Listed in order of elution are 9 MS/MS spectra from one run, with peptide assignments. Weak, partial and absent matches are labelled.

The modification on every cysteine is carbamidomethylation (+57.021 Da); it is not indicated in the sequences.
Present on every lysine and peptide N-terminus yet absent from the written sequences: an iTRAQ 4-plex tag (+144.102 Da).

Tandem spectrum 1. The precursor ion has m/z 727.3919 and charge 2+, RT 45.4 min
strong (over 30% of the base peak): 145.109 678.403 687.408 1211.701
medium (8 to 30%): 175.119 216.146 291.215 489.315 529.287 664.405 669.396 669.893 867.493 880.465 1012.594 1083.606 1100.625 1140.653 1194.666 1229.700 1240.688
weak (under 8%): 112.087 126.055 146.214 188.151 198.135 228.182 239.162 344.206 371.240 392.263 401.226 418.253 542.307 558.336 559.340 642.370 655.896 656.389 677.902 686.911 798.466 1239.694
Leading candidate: AQGQIRS[+79.9663]PTK
Match confidence: firm, 99%
Lower-ranked matches: none
Modifications: phosphorylation on S7 | Monoisotopic mass: 1452.7694 Da | Precursor neutral mass: 1452.769 Da
Ion assignments: [(678.403, "precursor-H3PO4++"), (145.109, "cleaved tag"), (489.315, "y3"), (291.215, "y1"), (529.287, "b4"), (867.493, "b7-H3PO4"), (216.146, "b1"), (1012.594, "y8-H3PO4"), (1140.653, "y9-H3PO4"), (344.206, "b2"), (642.370, "b5"), (188.151, "a1"), (798.466, "b6"), (401.226, "b3"), (392.263, "y2"), (558.336, "y4-H3PO4"), (112.087, "R-NH3 immonium")]

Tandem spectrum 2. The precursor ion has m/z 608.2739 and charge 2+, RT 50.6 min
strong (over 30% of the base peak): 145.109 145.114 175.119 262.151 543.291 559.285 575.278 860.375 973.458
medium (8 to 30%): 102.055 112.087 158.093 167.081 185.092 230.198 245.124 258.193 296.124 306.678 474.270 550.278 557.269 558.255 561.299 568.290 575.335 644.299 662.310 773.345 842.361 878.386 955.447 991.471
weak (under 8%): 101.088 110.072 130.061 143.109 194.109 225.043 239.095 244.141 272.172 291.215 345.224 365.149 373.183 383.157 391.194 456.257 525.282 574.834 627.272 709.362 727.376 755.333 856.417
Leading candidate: LSES[+79.9663]PSESR
Match confidence: firm, 98%
Lower-ranked matches: none
Modifications: phosphorylation on S4 | Monoisotopic mass: 1214.5302 Da | Precursor neutral mass: 1214.533 Da
Ion assignments: [(262.151, "y2"), (575.278, "y5"), (860.375, "y8-H3PO4"), (559.285, "precursor-H3PO4++"), (145.109, "cleaved tag"), (175.119, "y1"), (543.291, "b4-H3PO4"), (258.193, "b1"), (644.299, "y6-H3PO4"), (230.198, "a1"), (158.093, "y1-NH3"), (112.087, "R-NH3 immonium"), (773.345, "y7-H3PO4"), (474.270, "b3"), (245.124, "y2-NH3"), (102.055, "E immonium"), (558.255, "y5-NH3"), (167.081, "internal-PS-H2O"), (557.269, "y5-H2O"), (185.092, "internal-PS"), (856.417, "b7-H3PO4"), (727.376, "b6-H3PO4"), (244.141, "y2-H2O"), (345.224, "b2"), (456.257, "b3-H2O"), (373.183, "y3-H2O"), (391.194, "y3")]

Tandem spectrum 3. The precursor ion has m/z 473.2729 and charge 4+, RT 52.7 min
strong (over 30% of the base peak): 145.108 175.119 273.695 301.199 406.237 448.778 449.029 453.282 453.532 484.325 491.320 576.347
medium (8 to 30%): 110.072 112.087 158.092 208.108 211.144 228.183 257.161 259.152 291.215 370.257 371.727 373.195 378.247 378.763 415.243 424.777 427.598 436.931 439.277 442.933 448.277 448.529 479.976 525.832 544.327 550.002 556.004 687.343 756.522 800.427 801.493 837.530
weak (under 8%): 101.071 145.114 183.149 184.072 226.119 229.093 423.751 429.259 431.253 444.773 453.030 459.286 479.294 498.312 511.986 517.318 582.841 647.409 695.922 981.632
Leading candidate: NNPKS[+79.9663]PQKPIVR
Match confidence: firm, 99%
Lower-ranked matches: none
Modifications: phosphorylation on S5 | Monoisotopic mass: 1889.0614 Da | Precursor neutral mass: 1889.062 Da
Ion assignments: [(175.119, "y1"), (491.320, "y7++"), (448.778, "precursor-H3PO4++++"), (449.029, "precursor-H3PO4++++ isotope"), (406.237, "b5-H3PO4++"), (484.325, "y4"), (145.108, "cleaved tag"), (259.152, "b1"), (158.092, "y1-NH3"), (525.832, "y8-H3PO4++"), (373.195, "b2"), (371.727, "b4++"), (378.763, "y5++"), (756.522, "y5"), (112.087, "R-NH3 immonium"), (257.161, "y2-NH3"), (498.312, "internal-PQK"), (981.632, "y7"), (101.071, "Q immonium")]

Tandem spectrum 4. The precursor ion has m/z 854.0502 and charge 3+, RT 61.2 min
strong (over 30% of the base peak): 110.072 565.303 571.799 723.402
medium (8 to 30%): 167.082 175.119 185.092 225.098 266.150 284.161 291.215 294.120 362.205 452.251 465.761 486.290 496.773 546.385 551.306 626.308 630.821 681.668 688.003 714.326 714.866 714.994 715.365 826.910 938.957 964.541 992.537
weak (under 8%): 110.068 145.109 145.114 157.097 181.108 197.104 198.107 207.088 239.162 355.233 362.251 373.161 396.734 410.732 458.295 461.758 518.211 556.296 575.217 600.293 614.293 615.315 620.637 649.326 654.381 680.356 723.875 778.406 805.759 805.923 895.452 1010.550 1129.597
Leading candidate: RGQPAS[+79.9663]PTAHMVSHSHS[+79.9663]PSVVS
Match confidence: fair, 65%
Lower-ranked matches: RGQPAS[+79.9663]PTAHMVSHSHSPS[+79.9663]VVS - speculative, 15%; RGQPAS[+79.9663]PTAHMVSHS[+79.9663]HSPSVVS - speculative, 10%
Precursor neutral mass: 2559.129 Da
Ion assignments (top candidate): [(110.072, "H immonium"), (723.402, "b6-H3PO4"), (565.303, "b10-H3PO4++"), (992.537, "b9-H3PO4"), (486.290, "b3"), (630.821, "b11-H3PO4++"), (266.150, "internal-PSV-H2O"), (284.161, "internal-PSV"), (496.773, "b9-H3PO4++"), (362.205, "b6-H3PO4++"), (410.732, "b7-H3PO4++"), (145.109, "cleaved tag"), (614.293, "b10++"), (680.356, "b12-H3PO4++"), (654.381, "b5"), (1129.597, "b10-H3PO4"), (723.875, "b13-H3PO4++"), (458.295, "a3")]

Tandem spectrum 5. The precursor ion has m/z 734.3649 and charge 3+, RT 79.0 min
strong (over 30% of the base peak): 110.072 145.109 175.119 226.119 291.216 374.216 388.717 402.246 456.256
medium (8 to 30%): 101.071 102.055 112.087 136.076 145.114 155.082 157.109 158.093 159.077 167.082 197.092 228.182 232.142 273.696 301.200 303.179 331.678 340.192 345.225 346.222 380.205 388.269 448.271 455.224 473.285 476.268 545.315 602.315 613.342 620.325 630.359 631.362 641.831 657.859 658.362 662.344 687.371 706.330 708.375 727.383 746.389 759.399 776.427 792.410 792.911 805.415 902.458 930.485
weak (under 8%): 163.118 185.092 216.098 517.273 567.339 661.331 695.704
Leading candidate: LSMPQSAAVNTT[+79.9663]PPHNRR
Match confidence: fair, 80%
Lower-ranked matches: LSMPQSAAVNT[+79.9663]TPPHNRR - speculative, 5%
Precursor neutral mass: 2200.073 Da
Ion assignments (top candidate): [(175.119, "y1"), (388.717, "y6++"), (145.109, "cleaved tag"), (110.072, "H immonium"), (476.268, "b3"), (345.225, "b2"), (112.087, "R-NH3 immonium"), (340.192, "y5++"), (448.271, "a3"), (759.399, "y6-NH3"), (158.093, "y1-NH3"), (380.205, "y6-NH3++"), (101.071, "Q immonium"), (776.427, "y6"), (602.315, "internal-PPHNR"), (662.344, "y5-NH3"), (157.109, "y1-H2O"), (331.678, "y5-NH3++"), (930.485, "b8"), (455.224, "internal-PQSAA")]

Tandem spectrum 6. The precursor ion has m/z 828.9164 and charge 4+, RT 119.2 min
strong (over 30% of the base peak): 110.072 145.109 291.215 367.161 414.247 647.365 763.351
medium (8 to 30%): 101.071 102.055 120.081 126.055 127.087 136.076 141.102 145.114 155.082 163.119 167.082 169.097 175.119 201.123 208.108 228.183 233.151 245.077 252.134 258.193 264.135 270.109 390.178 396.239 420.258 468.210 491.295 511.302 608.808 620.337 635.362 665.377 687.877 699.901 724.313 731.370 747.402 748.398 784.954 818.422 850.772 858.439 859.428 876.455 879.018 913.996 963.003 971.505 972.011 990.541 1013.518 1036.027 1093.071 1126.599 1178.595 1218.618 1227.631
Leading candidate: ISS[+79.9663]PPGPPGDLEDEEGLKHLQQEAEK
Match confidence: good, 85%
Lower-ranked matches: IS[+79.9663]SPPGPPGDLEDEEGLKHLQQEAEK - speculative, 10%
Modifications: phosphorylation on S3 | Monoisotopic mass: 3311.6288 Da | Precursor neutral mass: 3311.636 Da
Ion assignments (top candidate): [(414.247, "b3-H3PO4"), (110.072, "H immonium"), (291.215, "y1"), (145.109, "cleaved tag"), (763.351, "b6"), (367.161, "internal-PPGD"), (491.295, "y3"), (155.082, "internal-PG"), (270.109, "internal-PGD"), (748.398, "y5"), (102.055, "E immonium"), (665.377, "b6-H3PO4"), (1126.599, "y8"), (850.772, "y20+++"), (511.302, "b4-H3PO4"), (620.337, "y4"), (101.071, "Q immonium"), (258.193, "b1"), (876.455, "y6"), (972.011, "y14++ isotope"), (913.996, "y13++"), (699.901, "y9++"), (784.954, "y11++"), (859.428, "y6-NH3"), (127.087, "internal-PG-CO"), (1036.027, "y15++"), (731.370, "y5-NH3"), (1178.595, "y18++"), (858.439, "y6-H2O"), (420.258, "y2"), (252.134, "internal-PPG"), (245.077, "internal-ED"), (971.505, "y14++"), (1218.618, "y19-NH3++"), (818.422, "y19+++"), (963.003, "y14-NH3++")]

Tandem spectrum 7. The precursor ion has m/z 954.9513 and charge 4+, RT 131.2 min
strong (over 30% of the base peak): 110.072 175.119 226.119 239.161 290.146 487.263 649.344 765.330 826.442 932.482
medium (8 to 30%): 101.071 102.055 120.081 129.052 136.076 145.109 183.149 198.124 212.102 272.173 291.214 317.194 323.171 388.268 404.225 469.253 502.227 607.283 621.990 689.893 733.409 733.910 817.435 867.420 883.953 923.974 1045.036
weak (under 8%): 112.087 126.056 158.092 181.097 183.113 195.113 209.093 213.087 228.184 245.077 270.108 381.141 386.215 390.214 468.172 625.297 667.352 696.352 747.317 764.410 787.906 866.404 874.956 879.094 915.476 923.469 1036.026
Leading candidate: TAST[+79.9663]PT[+79.9663]PPQTGGSLEPQPNGESPQVAVIIRPDDR
Match confidence: good, 85%
Lower-ranked matches: none
Modifications: phosphorylation on T4 and phosphorylation on T6 | Monoisotopic mass: 3815.7890 Da | Precursor neutral mass: 3815.776 Da
Ion assignments: [(290.146, "y2"), (175.119, "y1"), (826.442, "y15++"), (487.263, "b4-H3PO4"), (765.330, "b6-H3PO4"), (101.071, "Q immonium"), (689.893, "y12++"), (102.055, "E immonium"), (733.910, "y13++ isotope"), (733.409, "y13++"), (145.109, "cleaved tag"), (317.194, "b2"), (404.225, "b3"), (323.171, "internal-PPQ"), (502.227, "y4"), (817.435, "y15-H2O++"), (923.469, "y17-NH3++"), (874.956, "y16-NH3++"), (158.092, "y1-NH3"), (1036.026, "y19-NH3++"), (112.087, "R-NH3 immonium")]

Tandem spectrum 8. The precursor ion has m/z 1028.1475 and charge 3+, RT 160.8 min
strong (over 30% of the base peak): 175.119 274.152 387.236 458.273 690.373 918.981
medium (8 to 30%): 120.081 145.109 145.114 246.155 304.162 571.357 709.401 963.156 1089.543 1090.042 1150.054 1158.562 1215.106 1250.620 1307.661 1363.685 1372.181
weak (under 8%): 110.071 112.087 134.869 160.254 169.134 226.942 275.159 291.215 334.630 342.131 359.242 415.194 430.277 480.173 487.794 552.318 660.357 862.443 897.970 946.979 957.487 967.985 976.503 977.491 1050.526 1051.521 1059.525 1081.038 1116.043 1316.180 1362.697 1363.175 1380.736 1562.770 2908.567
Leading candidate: ELALS[+79.9663]S[+79.9663]PEDLTQDFEELKREER
Match confidence: firm, 99%
Lower-ranked matches: none
Modifications: phosphorylation on S5 and phosphorylation on S6 | Monoisotopic mass: 3081.4188 Da | Precursor neutral mass: 3081.421 Da
Ion assignments: [(458.273, "b3"), (387.236, "b2"), (274.152, "b1"), (175.119, "y1"), (690.373, "y9++"), (918.981, "y13++"), (304.162, "y2"), (571.357, "b4"), (246.155, "a1"), (1090.042, "y16++ isotope"), (145.109, "cleaved tag"), (120.081, "F immonium"), (1089.543, "y16++"), (342.131, "internal-PED"), (430.277, "a3"), (967.985, "y14-NH3++"), (862.443, "y12++"), (415.194, "y3-H2O"), (1081.038, "y16-NH3++"), (487.794, "y6++"), (112.087, "R-NH3 immonium"), (359.242, "a2"), (552.318, "y7++"), (976.503, "y14++")]

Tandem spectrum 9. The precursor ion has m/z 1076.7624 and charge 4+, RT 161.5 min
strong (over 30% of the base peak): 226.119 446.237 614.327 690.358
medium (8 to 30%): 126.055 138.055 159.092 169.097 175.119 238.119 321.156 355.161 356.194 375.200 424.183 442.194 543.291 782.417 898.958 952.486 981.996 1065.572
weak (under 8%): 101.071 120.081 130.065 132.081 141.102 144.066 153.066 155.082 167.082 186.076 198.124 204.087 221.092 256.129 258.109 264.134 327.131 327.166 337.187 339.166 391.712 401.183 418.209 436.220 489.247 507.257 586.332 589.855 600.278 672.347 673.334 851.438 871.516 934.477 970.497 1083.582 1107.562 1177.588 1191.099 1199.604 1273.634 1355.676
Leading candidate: TEAPAPASTIPQESWPGPTT[+79.9663]PS[+79.9663]PTSRPPWAVDPAFAER
Match confidence: tentative, 50%
Lower-ranked matches: TEAPAPASTIPQES[+79.9663]WPGPTTPS[+79.9663]PTSRPPWAVDPAFAER - speculative, 25%; TEAPAPASTIPQESWPGPT[+79.9663]TPS[+79.9663]PTSRPPWAVDPAFAER - speculative, 10%
Precursor neutral mass: 4303.020 Da
Ion assignments (top candidate): [(690.358, "y6"), (614.327, "b5"), (226.119, "internal-PQ"), (446.237, "b3"), (355.161, "internal-PQE"), (159.092, "W immonium"), (952.486, "b9-H2O"), (175.119, "y1"), (981.996, "y18-H3PO4++"), (238.119, "internal-PAS-H2O"), (782.417, "b7"), (169.097, "internal-AP"), (442.194, "internal-PQES"), (375.200, "b2"), (1065.572, "b10-H2O"), (543.291, "b4"), (898.958, "y16++"), (120.081, "F immonium"), (1083.582, "b10"), (155.082, "internal-PG"), (851.438, "b8-H2O"), (672.347, "y6-H2O"), (198.124, "internal-PQ-CO"), (337.187, "internal-APAP"), (1355.676, "y12"), (256.129, "internal-PAS"), (141.102, "internal-AP-CO"), (586.332, "a5"), (970.497, "b9"), (327.166, "internal-APAS"), (258.109, "internal-QE"), (673.334, "y6-NH3"), (101.071, "Q immonium")]

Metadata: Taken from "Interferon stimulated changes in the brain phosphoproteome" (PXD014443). In terms of species, the sample is from Mus musculus. Sample conditions: material: primary astrocytes; extract: singly phosphorylated peptides; fraction: 2. For digestion, trypsin was used. The peptides were measured on Q Exactive.